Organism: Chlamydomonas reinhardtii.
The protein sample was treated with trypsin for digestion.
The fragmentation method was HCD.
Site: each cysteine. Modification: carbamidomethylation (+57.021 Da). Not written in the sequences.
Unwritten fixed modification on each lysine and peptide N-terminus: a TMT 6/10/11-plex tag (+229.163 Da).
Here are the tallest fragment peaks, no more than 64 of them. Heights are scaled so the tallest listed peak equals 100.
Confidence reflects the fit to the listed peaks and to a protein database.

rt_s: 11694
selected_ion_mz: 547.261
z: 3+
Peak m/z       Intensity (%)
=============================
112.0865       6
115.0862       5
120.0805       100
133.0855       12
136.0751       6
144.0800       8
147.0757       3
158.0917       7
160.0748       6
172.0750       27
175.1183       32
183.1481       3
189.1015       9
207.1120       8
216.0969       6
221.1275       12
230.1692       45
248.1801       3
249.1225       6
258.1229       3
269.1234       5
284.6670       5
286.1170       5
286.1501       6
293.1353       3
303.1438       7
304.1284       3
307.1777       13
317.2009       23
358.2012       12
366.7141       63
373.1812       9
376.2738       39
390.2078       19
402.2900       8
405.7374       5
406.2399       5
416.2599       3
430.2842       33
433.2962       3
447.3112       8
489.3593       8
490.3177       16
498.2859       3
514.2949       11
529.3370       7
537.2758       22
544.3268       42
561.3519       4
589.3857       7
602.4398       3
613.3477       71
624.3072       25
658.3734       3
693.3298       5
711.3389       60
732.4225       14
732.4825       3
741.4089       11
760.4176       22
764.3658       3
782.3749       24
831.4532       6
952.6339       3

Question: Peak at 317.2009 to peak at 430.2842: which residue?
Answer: The observed gap, 113.0833, agrees with the residue mass of leucine or isoleucine (L/I), 113.0841.

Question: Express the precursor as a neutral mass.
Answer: 1638.761 Da, found by subtracting 1.00728 from the m/z and multiplying the difference by 3.

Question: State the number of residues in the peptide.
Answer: It contains 12 residues.

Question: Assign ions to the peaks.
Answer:
- 112.0865: R-NH3 immonium
- 120.0805: F immonium
- 158.0917: y1-NH3
- 175.1183: y1
- 216.0969: int(SQ)
- 230.1692: tag ion
- 286.1501: y2-NH3
- 317.2009: b1
- 373.1812: y3-NH3
- 390.2078: y3
- 402.2900: a2
- 430.2842: b2
- 537.2758: y4
- 544.3268: b3
- 613.3477: b4-H3PO4
- 624.3072: y5
- 760.4176: b5-H3PO4
- 764.3658: y7-H2O
- 782.3749: y7
- 831.4532: b6-H3PO4

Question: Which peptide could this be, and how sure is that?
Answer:
1. SINS(ph)FASSFSQR (prob. 99%)

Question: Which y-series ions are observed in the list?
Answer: y1, y3, y4, y5 and y7.

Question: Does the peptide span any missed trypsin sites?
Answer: No missed cleavages.

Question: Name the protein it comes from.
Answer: Protein kinase domain-containing protein (CHLRE_14g626466v5, A0A2K3CYC2), residues 13 to 24.

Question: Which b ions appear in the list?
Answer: b1, b2 and b3.